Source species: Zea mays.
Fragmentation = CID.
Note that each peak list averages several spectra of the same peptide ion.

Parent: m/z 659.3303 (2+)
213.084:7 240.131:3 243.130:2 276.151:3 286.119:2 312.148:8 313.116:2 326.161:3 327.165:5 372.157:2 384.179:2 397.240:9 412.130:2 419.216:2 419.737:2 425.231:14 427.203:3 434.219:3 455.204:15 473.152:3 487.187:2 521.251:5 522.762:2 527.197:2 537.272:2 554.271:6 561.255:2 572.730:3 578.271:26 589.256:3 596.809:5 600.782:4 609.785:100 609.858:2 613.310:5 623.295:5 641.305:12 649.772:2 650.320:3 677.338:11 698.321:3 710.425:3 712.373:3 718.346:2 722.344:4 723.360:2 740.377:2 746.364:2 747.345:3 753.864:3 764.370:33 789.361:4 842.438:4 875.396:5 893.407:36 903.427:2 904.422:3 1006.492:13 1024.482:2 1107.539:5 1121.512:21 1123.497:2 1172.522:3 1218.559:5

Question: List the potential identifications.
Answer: VPDIESVGSSAEK (prob. 99%)

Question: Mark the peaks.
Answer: 609.785 (y(12)++); 893.407 (y(9)); 764.370 (y(8)); 578.271 (y(6)); 1121.512 (y(11)); 455.204 (internal PDIE); 425.231 (b(4)); 1006.492 (y(10)); 641.305 (b(6)); 677.338 (y(7)); 397.240 (a(4)); 312.148 (b(3)); 213.084 (internal PD); 554.271 (b(5)); 623.295 (b(6)-H2O); 1218.559 (y(12)); 521.251 (y(5)); 875.396 (y(9)-H2O); 613.310 (a(6)); 600.782 (y(12)-H2O++); 712.373 (a(7)); 434.219 (y(4)); 326.161 (internal PDI); 747.345 (y(8)-NH3); 276.151 (y(2)); 650.320 (precursor-H2O++); 740.377 (b(7)); 561.255 (y(11)++); 1024.482 (b(11)-H2O); 243.130 (internal IE); 746.364 (y(8)-H2O)

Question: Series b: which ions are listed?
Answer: b3, b4, b5, b6 and b7.

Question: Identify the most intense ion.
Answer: mz=609.785; ion=y(12)++; description=the last 12 residues (PDIESVGSSAEK), charge 2+

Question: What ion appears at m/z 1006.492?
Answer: Peak m/z 1006.492 -> y(10): the last 10 residues (IESVGSSAEK), charge 1+.

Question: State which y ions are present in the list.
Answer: y2, y4, y5, y6, y7, y8, y9, y10, y11 and y12.